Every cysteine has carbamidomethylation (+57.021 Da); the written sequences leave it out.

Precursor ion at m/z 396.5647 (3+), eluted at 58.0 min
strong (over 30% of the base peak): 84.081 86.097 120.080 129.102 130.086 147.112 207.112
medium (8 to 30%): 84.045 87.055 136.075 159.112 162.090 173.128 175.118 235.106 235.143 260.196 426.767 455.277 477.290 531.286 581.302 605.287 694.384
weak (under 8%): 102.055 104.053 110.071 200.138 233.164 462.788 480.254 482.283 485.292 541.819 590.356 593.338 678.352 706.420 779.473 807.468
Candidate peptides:
1. SFTPRPELLK (0.90)
PTMs: none | Chemical formula: C55H90N14O15 | Calculated monoisotopic mass: 1186.6710 Da | Mass error: +1.1 ppm | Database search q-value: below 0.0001 | Neutral mass: 1186.672 Da
Marked peaks: 84.045 [E-H2O immonium]; 84.081 [K-NH3 immonium]; 86.097 [L/I immonium]; 102.055 [E immonium]; 120.080 [F immonium]; 129.102 [y1-H2O]; 130.086 [y1-NH3]; 147.112 [y1]; 207.112 [a2]; 235.106 [b2]; 260.196 [y2]; 426.767 [y7 2+]; 477.290 [y8 2+]; 480.254 [internal-PRPE]; 485.292 [y4-NH3]; 541.819 [y9-H2O 2+]; 593.338 [internal-PRPEL]; 706.420 [internal-PRPELL]

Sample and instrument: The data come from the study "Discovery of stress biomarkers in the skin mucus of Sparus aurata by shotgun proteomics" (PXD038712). Sample source (organism): Sparus aurata. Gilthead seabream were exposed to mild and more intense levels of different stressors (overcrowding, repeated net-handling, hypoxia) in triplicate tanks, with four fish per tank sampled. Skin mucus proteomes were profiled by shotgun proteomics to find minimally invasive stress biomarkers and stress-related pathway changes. Sample details: material: skin mucus; treatment: hypoxia. Peptides were generated by digestion with trypsin. Mass spectrometer: Q Exactive.